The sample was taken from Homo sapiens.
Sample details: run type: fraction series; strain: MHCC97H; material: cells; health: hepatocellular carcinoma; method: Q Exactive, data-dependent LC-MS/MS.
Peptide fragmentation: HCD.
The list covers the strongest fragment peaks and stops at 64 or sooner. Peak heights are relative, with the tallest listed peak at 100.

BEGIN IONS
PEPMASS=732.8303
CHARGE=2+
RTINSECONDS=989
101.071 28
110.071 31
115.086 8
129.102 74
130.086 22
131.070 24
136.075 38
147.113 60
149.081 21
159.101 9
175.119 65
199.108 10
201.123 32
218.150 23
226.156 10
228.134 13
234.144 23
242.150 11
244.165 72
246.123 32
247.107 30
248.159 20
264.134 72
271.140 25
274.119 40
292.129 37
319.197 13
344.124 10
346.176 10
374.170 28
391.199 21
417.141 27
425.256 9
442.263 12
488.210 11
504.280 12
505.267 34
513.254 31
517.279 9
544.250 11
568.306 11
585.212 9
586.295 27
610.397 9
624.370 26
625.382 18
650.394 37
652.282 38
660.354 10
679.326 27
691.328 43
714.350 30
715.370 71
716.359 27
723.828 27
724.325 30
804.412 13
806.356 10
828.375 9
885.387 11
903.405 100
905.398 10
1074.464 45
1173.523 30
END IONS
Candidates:
1) QYVGNPDGEGEATK	99%
Molecular formula: C61H93N17O25; Theoretical neutral mass: 1463.6529 Da; Mass error: -4.6 ppm; Share of listed intensity explained: 48%; Organism: Homo sapiens; Observed mass: 1463.646 Da; Residues whose order the peaks leave open: Q1-Y2, G4-N5, G8-E9, G10-E11
Assignments:
a1 101.071
y1-18 129.102
y1-17 130.086
Y immonium 136.075
y1 147.113
y2 248.159
a2 264.134
VGN internal 271.140
b2-18 274.119
b2 292.129
y3 319.197
b3-17 374.170
b3 391.199
y5 505.267
b5-18 544.250
PDGEGE internal 585.212
y7 691.328
precursor-18(2+) 723.828
precursor-17(2+) 724.325
y8 806.356
y9-18 885.387
y9 903.405
y11 1074.464
y12 1173.523